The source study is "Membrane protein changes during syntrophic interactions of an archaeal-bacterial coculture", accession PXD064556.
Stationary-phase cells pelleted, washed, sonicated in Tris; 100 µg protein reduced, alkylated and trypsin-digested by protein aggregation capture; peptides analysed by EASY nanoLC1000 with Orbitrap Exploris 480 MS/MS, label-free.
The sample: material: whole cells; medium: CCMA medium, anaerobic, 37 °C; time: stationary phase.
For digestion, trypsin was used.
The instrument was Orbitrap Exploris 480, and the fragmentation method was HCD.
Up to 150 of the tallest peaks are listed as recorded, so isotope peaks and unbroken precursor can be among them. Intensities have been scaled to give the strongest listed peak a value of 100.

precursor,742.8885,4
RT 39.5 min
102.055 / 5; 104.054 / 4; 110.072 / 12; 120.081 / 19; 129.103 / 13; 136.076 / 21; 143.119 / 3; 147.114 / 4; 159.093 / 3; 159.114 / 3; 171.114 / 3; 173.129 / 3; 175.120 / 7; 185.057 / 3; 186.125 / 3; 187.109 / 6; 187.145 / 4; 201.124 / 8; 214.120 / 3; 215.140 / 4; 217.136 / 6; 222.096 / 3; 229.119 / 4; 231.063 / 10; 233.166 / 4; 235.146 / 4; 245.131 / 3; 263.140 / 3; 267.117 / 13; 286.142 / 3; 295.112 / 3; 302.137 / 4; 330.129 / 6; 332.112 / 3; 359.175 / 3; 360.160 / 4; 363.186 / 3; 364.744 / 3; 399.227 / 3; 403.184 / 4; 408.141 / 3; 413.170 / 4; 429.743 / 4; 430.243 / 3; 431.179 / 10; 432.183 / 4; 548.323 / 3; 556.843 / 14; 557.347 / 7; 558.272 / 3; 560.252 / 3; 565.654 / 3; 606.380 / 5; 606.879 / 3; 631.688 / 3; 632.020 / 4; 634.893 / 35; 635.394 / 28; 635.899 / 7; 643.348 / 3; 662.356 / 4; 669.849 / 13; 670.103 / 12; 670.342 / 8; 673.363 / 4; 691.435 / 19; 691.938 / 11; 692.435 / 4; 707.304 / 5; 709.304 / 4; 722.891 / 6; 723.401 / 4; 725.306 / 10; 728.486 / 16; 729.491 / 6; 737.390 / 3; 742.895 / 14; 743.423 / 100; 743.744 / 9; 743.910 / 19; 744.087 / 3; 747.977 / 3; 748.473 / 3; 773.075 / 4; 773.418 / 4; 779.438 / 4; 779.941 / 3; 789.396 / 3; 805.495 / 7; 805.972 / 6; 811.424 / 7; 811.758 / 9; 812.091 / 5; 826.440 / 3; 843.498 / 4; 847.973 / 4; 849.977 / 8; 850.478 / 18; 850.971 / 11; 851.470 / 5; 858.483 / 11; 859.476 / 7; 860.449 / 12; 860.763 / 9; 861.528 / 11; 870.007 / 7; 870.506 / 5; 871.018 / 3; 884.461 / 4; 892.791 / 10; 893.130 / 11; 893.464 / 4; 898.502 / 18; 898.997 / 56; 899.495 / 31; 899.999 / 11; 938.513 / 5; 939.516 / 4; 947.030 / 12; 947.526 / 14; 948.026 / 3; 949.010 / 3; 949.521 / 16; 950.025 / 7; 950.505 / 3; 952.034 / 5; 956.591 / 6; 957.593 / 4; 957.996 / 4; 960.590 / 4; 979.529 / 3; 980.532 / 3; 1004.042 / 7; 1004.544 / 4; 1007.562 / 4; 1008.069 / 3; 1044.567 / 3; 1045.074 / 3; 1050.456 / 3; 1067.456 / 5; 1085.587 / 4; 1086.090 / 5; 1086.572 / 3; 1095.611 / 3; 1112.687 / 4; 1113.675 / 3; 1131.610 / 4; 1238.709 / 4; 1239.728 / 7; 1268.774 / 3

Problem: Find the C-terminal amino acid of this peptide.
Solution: Residue: arginine (R).

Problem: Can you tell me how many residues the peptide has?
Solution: 28 amino acid residues.

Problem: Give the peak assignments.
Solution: [(175.120, "y1 +R"), (728.486, "y6"), (364.744, "y6^2+"), (843.498, "y7 +D"), (956.591, "y8 +I"), (1112.687, "y10 +GV"), (556.843, "y10^2+"), (606.380, "y11^2+ +V"), (1268.774, "y12 +G"), (634.893, "y12^2+"), (691.435, "y13^2+ +I"), (747.977, "y14^2+ +L"), (805.495, "y15^2+ +D"), (870.007, "y16^2+ +E"), (1044.567, "y19^2+ +GEY"), (709.304, "b7"), (1067.456, "b11"), (548.323, "y10-NH3^2+"), (1007.562, "y18-NH3^2+"), (1086.572, "y20-NH3^2+"), (214.120, "int GVG"), (399.227, "int DLIG"), (408.141, "int YED"), (102.055, "imm(E)"), (120.081, "imm(F)"), (136.076, "imm(Y)"), (557.347, "y10^2+ M+1"), (606.879, "y11^2+ M+1"), (635.394, "y12^2+ M+1"), (635.899, "y12^2+ M+2"), (691.938, "y13^2+ M+1"), (692.435, "y13^2+ M+2"), (729.491, "y6 M+1"), (748.473, "y14^2+ M+1"), (870.506, "y16^2+ M+1"), (957.593, "y8 M+1"), (1008.069, "y18-NH3^2+ M+1"), (1045.074, "y19^2+ M+1")]

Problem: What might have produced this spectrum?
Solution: DGFGFNAATGEYEDLIGVGVIDPKKVTR
P(correct): 99%